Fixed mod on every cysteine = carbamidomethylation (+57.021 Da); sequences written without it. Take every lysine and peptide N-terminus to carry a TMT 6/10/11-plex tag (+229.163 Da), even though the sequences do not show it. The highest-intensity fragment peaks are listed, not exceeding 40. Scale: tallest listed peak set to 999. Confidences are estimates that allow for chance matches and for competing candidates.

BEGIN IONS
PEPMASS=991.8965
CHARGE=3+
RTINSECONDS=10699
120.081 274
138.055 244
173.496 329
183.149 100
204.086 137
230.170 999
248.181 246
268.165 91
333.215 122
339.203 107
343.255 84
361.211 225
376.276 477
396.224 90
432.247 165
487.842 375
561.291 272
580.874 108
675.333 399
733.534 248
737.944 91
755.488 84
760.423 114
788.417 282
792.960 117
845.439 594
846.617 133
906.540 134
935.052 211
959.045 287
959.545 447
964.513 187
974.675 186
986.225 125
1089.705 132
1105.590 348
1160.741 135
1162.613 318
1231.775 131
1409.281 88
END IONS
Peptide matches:
1) MAENLGFLGPLQNQAADQIKK: 99%
Modified residues: only the fixed ones; Precursor error: -1.7 ppm; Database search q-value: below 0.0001; Precursor neutral mass: 2972.668 Da
Marked peaks: 120.08: Imm-F, 230.17: intact tag, 268.17: int(LGP), 333.22: a1, 339.20: int(PLQ), 361.21: b1, 376.28: y1, 396.22: int(GPLQ), 432.25: b2, 487.84: y4 2+, 561.29: b3, 580.87: y6 2+, 675.33: b4, 733.53: y2, 760.42: a5, 788.42: b5, 792.96: y10-NH3 2+, 845.44: b6, 846.62: y3, 906.54: y12 2+, 935.05: y13 2+, 974.68: y4, 986.23: parent-NH3 3+, 1089.71: y5, 1105.59: b8, 1160.74: y6, 1162.61: b9, 1231.78: y7

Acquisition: Taxonomy: Sus scrofa domesticus. Recorded for this sample: strain: Large White; material: myocardial tissue. enzyme=trypsin. Tandem mass spectra were obtained on Orbitrap Fusion by means of HCD fragmentation.